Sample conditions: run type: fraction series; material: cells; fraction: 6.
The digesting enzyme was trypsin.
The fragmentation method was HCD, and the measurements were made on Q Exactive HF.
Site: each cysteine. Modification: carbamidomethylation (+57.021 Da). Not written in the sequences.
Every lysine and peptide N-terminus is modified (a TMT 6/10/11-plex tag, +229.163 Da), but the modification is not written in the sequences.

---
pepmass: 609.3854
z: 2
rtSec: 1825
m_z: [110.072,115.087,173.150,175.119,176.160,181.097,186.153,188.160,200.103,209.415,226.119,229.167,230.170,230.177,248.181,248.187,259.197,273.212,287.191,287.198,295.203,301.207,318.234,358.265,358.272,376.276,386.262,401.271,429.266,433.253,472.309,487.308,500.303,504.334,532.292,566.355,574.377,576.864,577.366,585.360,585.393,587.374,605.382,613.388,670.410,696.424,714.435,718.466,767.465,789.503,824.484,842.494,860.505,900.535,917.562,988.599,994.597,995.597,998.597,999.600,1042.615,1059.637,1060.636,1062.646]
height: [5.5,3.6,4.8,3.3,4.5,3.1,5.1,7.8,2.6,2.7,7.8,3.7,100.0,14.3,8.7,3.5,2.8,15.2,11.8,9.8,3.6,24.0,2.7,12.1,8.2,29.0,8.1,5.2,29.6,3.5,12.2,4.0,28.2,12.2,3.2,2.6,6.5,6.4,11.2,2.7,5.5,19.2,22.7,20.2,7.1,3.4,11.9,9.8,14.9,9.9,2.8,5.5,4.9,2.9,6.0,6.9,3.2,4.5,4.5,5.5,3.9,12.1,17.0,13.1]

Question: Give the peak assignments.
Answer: 376.276 y1; 504.334 y2; 605.382 y3; 718.466 y4; 789.503 y5; 917.562 y6; 301.207 b1; 429.266 b2; 500.303 b3; 613.388 b4; 714.435 b5; 842.494 b6; 358.265 y1-H2O; 487.308 y2-NH3; 587.374 y3-H2O; 900.535 y6-NH3; 696.424 b5-H2O; 824.484 b6-H2O; 273.212 a1; 401.271 a2; 472.309 a3; 585.393 a4; 200.103 int QA; 230.170 intact tag

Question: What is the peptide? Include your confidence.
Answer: AQALTQK (confidence 99%)

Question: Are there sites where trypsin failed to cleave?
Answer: No missed sites.

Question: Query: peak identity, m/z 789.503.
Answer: m/z: 789.503 | Ion: y5 | Description: the last 5 residues (ALTQK), charge 1+

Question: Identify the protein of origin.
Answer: ATP-dependent zinc metalloprotease YME1L1 (YME1L1, Q96TA2), residues 279 to 285.

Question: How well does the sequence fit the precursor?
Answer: Since the calculated m/z is 609.3845, the error works out to +1.4 ppm.